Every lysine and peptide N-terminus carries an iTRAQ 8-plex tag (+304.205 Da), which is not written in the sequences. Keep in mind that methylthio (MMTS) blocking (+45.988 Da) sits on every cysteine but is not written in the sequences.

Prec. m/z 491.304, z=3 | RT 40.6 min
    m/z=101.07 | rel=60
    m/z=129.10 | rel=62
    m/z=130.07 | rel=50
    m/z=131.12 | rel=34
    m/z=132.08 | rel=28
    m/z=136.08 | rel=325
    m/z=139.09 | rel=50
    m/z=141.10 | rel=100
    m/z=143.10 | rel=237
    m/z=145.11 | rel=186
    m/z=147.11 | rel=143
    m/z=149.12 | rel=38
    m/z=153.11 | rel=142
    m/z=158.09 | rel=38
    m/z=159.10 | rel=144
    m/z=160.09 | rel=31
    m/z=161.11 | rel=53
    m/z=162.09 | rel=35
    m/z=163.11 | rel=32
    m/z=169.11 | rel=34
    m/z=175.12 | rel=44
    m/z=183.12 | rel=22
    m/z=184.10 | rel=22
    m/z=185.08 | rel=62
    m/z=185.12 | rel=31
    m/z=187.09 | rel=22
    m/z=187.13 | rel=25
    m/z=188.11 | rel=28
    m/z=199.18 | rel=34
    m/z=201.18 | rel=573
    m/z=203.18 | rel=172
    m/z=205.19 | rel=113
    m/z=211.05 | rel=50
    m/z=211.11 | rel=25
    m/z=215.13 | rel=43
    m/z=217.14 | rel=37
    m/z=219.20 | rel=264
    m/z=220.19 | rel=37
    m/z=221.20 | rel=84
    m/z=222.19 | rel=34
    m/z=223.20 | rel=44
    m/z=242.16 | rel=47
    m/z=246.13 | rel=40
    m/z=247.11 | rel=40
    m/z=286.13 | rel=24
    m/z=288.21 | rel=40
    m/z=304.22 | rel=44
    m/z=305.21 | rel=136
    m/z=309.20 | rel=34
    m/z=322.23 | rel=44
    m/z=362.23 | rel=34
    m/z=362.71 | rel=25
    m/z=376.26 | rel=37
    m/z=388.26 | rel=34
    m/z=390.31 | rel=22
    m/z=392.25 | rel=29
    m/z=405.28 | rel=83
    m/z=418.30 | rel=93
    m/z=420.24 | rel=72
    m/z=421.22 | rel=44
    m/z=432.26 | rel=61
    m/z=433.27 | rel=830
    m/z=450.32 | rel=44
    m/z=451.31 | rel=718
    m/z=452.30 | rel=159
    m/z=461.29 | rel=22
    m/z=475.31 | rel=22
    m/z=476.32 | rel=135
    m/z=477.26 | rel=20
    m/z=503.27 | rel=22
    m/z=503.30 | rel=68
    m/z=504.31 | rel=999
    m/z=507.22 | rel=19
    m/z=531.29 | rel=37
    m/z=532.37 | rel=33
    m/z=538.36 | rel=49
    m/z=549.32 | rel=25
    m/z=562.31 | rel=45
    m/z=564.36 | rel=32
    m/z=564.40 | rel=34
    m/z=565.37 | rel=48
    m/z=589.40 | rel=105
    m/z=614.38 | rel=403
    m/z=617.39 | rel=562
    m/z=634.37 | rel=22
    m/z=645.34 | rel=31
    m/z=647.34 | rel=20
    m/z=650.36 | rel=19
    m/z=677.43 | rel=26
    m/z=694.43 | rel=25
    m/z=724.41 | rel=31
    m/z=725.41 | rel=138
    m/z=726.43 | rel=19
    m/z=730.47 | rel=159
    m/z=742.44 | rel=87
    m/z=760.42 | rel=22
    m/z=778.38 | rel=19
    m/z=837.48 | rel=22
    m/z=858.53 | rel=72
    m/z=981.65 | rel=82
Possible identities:
#1 QALLQYK (0.90)
Molecular formula: C54[13C]14H114N16[15N]2O17
Theoretical neutral mass: 1470.9020 Da
Source protein: Peptidyl-prolyl cis-trans isomerase FKBP4 (FKBP4, Q02790)
Position in protein: 288-294
Taxon: Homo sapiens
Neutral mass: 1470.890 Da
Residues the ladder does not order: none
Annotated peaks:
| m/z | ion |
|---|---|
| 451.31 | y1 |
| 614.38 | y2 |
| 742.44 | y3 |
| 433.27 | b1 |
| 504.31 | b2 |
| 617.39 | b3 |
| 730.47 | b4 |
| 858.53 | b5 |
| 725.41 | y3-NH3 |
| 405.28 | a1 |
| 476.32 | a2 |
| 589.40 | a3 |
| 136.08 | imm Y |
| 305.21 | intact tag |

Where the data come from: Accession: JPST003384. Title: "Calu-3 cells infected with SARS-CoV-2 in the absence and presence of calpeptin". The sample analysed here came from Homo sapiens. The sample: strain: Calu-3; material: cells. Protease for the digest: trypsin. The mass spectrometer used for acquisition was TripleTOF 5600.